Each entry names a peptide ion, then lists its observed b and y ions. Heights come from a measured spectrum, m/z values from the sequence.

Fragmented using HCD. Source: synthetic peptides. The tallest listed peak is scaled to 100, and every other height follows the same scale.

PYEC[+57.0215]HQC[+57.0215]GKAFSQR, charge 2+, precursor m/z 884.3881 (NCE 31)
175.119 32 (y1)
261.123 35 (b2)
303.178 13 (y2)
390.166 30 (b3)
390.210 32 (y3)
537.278 41 (y4)
550.197 26 (b4)
608.315 58 (y5)
609.793 28 (y10^2)
687.255 45 (b5)
689.809 64 (y11^2)
736.410 14 (y6)
754.330 62 (y12^2)
793.432 56 (y7)
815.314 44 (b6)
835.862 55 (y13^2)
953.462 98 (y8)
975.345 13 (b7)
1032.366 5 (b8)
1081.521 100 (y9)
1160.461 23 (b9)
1218.580 55 (y10)
1378.610 36 (y11)
1507.653 12 (y12)
1593.657 8 (b13)

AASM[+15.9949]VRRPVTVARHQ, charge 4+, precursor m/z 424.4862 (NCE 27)
143.081 6 (b2)
147.076 5 (y1)
256.140 1 (y4^2)
284.135 1 (y2)
305.675 1 (y5^2)
356.198 1 (y6^2)
362.534 1 (b10^3)
394.713 1 (b7^2)
440.236 1 (y3)
454.259 1 (y8^2)
471.270 3 (b13^3)
489.277 1 (y12^3)
511.274 5 (y4)
516.956 9 (b14^3)
518.288 83 (y13^3)
532.310 1 (y9^2)
541.967 100 (y14^3)
543.298 3 (b10^2)
592.832 1 (b11^2)
610.342 1 (y5)
706.401 2 (b13^2)
711.390 1 (y6)
907.511 1 (y8)

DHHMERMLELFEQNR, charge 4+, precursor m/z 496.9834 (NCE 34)
175.119 47 (y1)
253.093 42 (b2)
273.635 1 (y4^2)
289.162 16 (y2)
347.169 5 (y5^2)
390.152 8 (b3)
393.839 7 (b9^3)
403.672 5 (b6^2)
417.220 57 (y3)
469.192 9 (b7^2)
525.734 15 (b8^2)
546.263 67 (y4)
590.255 100 (b9^2)
646.797 26 (b10^2)
693.331 18 (y5)
720.332 3 (b11^2)
1179.503 5 (b9)

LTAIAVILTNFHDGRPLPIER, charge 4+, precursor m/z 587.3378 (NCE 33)
175.119 14 (y1)
215.139 42 (b2)
286.176 16 (b3)
469.283 24 (y8^2)
555.634 18 (y14^3)
593.328 19 (y15^3)
595.325 12 (y10^2)
626.351 8 (y16^3)
668.860 20 (y11^2)
724.435 10 (y6)
725.881 31 (y12^2)
776.405 85 (y13^2)
832.947 100 (y14^2)
889.489 76 (y15^2)
939.023 27 (y16^2)
974.542 42 (y17^2)

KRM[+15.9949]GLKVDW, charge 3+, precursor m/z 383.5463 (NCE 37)
143.105 4 (b2^2)
205.097 100 (y1)
285.203 24 (b2)
301.676 10 (b5^2)
320.124 38 (y2)
415.257 7 (b7^2)
472.771 10 (b8^2)
489.260 12 (b4)
547.287 14 (y4)
602.344 73 (b5)
717.393 8 (y6)
730.439 12 (b6)

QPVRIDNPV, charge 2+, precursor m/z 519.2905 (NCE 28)
118.086 2 (y1)
215.139 100 (y2)
226.119 1 (b2)
329.182 9 (y3)
412.225 1 (b7^2)
455.261 1 (y8^2)
460.751 11 (b8^2)
594.372 3 (b5)
709.399 12 (b6)
713.394 5 (y6)
812.462 9 (y7)
823.442 16 (b7)
909.515 2 (y8)
920.495 1 (b8)

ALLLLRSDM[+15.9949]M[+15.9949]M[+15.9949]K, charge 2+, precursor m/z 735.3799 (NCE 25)
147.113 20 (y1)
185.128 34 (b2)
294.148 24 (y2)
298.213 62 (b3)
411.297 31 (b4)
441.184 10 (y3)
515.292 6 (b9^2)
524.381 8 (b5)
530.235 7 (y8^2)
586.777 19 (y9^2)
588.219 68 (y4)
588.809 20 (b10^2)
643.319 38 (y10^2)
662.327 4 (b11^2)
680.482 31 (b6)
699.861 9 (y11^2)
767.514 7 (b7)
790.278 17 (y6)
882.541 100 (b8)
946.379 17 (y7)
1029.576 14 (b9)
1059.463 14 (y8)
1172.547 10 (y9)
1176.612 13 (b10)
1285.631 6 (y10)
1323.647 11 (b11)

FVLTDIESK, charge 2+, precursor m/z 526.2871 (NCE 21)
147.113 2 (y1)
234.145 4 (y2)
247.144 65 (b2)
360.228 9 (b3)
363.187 1 (y3)
403.219 8 (y7^2)
452.753 1 (y8^2)
461.276 3 (b4)
476.271 2 (y4)
576.303 1 (b5)
591.298 7 (y5)
692.346 26 (y6)
805.430 100 (y7)
904.499 5 (y8)